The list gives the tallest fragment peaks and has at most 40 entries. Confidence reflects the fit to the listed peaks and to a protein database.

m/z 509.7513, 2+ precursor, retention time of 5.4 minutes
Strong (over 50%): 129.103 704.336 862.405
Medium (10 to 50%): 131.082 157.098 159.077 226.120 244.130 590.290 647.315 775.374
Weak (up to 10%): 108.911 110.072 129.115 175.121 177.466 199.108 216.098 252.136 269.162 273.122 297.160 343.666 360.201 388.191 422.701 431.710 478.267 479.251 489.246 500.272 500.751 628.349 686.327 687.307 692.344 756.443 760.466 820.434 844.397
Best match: GVSAGGTEANR
Probability: 99%
Mods: none
Theoretical neutral mass: 1017.4839 Da
Cleavages seen: 8 of 10
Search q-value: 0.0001
Precursor neutral mass: 1017.488 Da
Order taken from the database: G1-V2, A9-N10
Matched peaks: 704.336: y7 | 129.103: a2 | 862.405: y9 | 775.374: y8 | 157.098: b2 | 647.315: y6 | 131.082: int(SA-CO) | 226.120: b3-H2O | 159.077: int(SA) | 244.130: b3 | 590.290: y5 | 297.160: b4-H2O | 500.751: parent-H2O 2+ | 175.121: y1 | 343.666: y7-H2O 2+ | 489.246: y4 | 686.327: y7-H2O | 360.201: y3 | 422.701: y9-H2O 2+ | 844.397: y9-H2O | 216.098: int(SAG) | 129.115: immonium R | 388.191: y8 2+ | 273.122: int(SAGG) | 431.710: y9 2+ | 687.307: y7-NH3

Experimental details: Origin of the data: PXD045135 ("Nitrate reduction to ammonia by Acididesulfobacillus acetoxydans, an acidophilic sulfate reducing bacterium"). Organism of origin: Acididesulfobacillus acetoxydans. Sample conditions: strain: DSM 29876; material: cells; medium: anoxic basal medium with glycerol and yeast extract; time: mid-exponential phase; treatment: sulfate as electron acceptor (20 mM sulfate). Protein digestion was performed with trypsin. Fragmentation by HCD; spectra measured on Orbitrap Exploris 480.